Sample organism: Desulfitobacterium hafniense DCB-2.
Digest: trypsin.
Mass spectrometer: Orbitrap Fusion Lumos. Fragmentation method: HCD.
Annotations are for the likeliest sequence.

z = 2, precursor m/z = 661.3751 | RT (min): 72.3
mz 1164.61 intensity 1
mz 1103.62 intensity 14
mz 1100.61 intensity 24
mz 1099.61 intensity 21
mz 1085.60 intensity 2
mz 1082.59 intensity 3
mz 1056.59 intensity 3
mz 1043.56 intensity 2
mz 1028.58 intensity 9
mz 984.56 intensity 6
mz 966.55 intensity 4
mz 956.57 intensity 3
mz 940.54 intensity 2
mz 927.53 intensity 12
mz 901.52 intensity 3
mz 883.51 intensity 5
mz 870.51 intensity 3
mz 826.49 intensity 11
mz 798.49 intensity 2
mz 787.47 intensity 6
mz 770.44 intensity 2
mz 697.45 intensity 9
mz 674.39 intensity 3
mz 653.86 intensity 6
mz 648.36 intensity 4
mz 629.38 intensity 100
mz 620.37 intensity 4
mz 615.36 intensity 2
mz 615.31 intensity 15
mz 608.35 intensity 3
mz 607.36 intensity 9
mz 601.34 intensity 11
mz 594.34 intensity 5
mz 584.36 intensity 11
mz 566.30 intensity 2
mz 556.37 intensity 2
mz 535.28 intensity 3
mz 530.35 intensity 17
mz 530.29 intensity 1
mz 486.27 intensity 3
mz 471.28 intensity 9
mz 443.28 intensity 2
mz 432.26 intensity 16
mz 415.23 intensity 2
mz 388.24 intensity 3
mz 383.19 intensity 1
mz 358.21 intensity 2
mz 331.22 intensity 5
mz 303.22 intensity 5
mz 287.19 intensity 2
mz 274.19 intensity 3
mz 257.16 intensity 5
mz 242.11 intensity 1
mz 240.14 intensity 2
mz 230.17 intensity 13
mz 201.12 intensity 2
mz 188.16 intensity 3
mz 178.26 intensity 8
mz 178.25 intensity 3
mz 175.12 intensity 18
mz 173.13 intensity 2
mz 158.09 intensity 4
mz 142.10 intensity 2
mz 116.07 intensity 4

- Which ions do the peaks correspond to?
  629.38 → prec-CH4SO++
175.12 → y_1
432.26 → y_4
230.17 → intact tag
927.53 → y_9-CH4SO
584.36 → b_4-CH4SO
826.49 → b_6-CH4SO
471.28 → b_3-CH4SO
697.45 → b_5-CH4SO
984.56 → b_8-CH4SO
787.47 → y_7
883.51 → b_7-CH4SO
331.22 → b_1
303.22 → a_1
257.16 → y_2-NH3
620.37 → a_4
648.36 → b_4
158.09 → y_1-NH3
870.51 → y_8-CH4SO
674.39 → y_6
388.24 → b_2
274.19 → y_2
535.28 → b_3
770.44 → y_7-NH3
415.23 → y_4-NH3
358.21 → y_3-NH3

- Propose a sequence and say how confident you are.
  [+229.1629]-TGM[+15.9949]ILEGTVR (confidence 0.99)

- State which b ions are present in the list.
  b1, b2, b3 and b4.

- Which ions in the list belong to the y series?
  y1, y2, y4, y6 and y7.

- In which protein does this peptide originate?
  RNA binding S1 domain protein (Dhaf_1388, B8G2C6), residues 641 to 650.

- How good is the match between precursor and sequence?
  Since the calculated m/z is 661.3710, the error works out to +6.2 ppm.